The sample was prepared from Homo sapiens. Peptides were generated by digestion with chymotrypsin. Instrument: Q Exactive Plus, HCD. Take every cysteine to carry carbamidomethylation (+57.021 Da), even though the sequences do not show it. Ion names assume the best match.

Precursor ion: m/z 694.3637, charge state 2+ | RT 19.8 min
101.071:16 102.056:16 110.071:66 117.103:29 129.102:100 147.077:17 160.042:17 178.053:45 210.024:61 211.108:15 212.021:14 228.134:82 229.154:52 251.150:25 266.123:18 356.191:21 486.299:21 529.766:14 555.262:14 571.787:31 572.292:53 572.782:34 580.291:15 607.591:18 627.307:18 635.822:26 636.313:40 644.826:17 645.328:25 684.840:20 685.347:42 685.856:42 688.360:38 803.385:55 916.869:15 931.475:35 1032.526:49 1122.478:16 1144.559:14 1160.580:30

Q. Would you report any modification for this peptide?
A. Yes, list deamidation on N6.

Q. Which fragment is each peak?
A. 101.071 is imm(Q), 211.108 is b(2)-NH3, 228.134 is b(2), 229.154 is y(2), 356.191 is b(3), 486.299 is y(4), 529.766 is b(9)^2, 571.787 is y(10)-H2O^2, 580.291 is b(10)^2, 635.822 is y(11)-H2O^2, 636.313 is y(11)-NH3^2, 644.826 is y(11)^2, 645.328 is y(11)^2 iso1, 685.347 is precursor-H2O^2, 688.360 is y(6), 803.385 is y(7), 931.475 is y(8), 1032.526 is y(9), 1160.580 is y(10)

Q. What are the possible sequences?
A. {"VQQTKN[Deamidated]SDRTPL": "99%"}

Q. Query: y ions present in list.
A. y2, y4, y6, y7, y8, y9, y10 and y11.

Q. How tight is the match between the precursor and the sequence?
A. m/z calculated: 694.3624. Resulting error: +1.8 ppm.